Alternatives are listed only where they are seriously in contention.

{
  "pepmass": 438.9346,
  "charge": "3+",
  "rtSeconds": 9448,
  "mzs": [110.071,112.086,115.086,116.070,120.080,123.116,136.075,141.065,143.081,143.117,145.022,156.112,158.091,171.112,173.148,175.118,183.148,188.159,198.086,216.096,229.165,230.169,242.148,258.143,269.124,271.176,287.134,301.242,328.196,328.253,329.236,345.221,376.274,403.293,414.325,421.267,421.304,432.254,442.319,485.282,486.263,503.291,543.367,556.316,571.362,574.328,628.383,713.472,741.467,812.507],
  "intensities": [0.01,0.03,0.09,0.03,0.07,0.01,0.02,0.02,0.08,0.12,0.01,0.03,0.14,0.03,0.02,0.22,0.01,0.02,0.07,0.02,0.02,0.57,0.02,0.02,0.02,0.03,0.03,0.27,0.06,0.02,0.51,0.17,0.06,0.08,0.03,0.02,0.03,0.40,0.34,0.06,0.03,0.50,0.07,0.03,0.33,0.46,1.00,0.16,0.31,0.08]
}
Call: (+229.16)-VLEGLAASGLR
Est. probability: 0.99
PTMs: a TMT 6/10/11-plex tag on the N-terminus
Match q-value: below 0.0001
Residues whose order the peaks leave open: G9-L10
Assigned peaks: 175.118 (y1 +R); 345.221 (y3 +GL); 432.254 (y4 +S); 503.291 (y5 +A); 574.328 (y6 +A); 329.236 (b1 +(+229.16)-V); 442.319 (b2 +L); 571.362 (b3 +E); 628.383 (b4 +G); 741.467 (b5 +L); 812.507 (b6 +A); 158.091 (y1-NH3); 271.176 (y2-NH3); 328.196 (y3-NH3); 485.282 (y5-H2O); 486.263 (y5-NH3); 556.316 (y6-H2O); 301.242 (a1); 414.325 (a2); 543.367 (a3); 713.472 (a5); 115.086 (AA-CO internal); 143.081 (AA internal); 143.117 (GL-CO internal); 171.112 (GL internal); 198.086 (ASG-H2O internal); 216.096 (ASG internal); 242.148 (GLA internal); 258.143 (SGL internal); 287.134 (AASG internal); 112.086 (immonium R-NH3); 230.169 (intact tag)

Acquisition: The study's record names Mus musculus and Rattus norvegicus. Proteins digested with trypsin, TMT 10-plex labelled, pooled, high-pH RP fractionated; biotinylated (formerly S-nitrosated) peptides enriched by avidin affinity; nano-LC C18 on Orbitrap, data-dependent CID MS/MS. Digestion was done with trypsin. These spectra were measured on Q Exactive HF.